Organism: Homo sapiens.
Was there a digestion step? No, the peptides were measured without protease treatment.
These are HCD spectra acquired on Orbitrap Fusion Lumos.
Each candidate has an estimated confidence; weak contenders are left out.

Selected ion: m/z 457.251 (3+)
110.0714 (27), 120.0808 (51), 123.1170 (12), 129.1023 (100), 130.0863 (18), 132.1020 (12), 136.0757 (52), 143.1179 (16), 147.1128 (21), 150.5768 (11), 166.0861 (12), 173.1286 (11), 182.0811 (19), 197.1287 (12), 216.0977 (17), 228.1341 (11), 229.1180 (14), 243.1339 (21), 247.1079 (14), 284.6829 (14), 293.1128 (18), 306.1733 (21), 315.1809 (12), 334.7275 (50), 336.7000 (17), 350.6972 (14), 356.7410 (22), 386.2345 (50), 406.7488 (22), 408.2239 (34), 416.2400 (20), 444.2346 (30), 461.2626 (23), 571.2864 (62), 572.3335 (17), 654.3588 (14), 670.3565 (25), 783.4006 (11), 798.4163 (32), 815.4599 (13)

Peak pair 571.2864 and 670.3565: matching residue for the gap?
The gap amounts to 99.0701; the matching residue is valine (V) at residue mass 99.0684.

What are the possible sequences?
1. RTWKGAVYGGFK (0.99)

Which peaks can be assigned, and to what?
129.1023 is y1-H2O; 571.2864 is y5; 136.0757 is imm(Y); 120.0808 is imm(F); 408.2239 is y4; 798.4163 is y8; 444.2346 is b3; 670.3565 is y6; 147.1128 is y1; 306.1733 is b5-H2O^2+; 416.2400 is a3; 130.0863 is y1-NH3; 572.3335 is b4; 350.6972 is b6^2+; 315.1809 is b5^2+; 228.1341 is internal GAV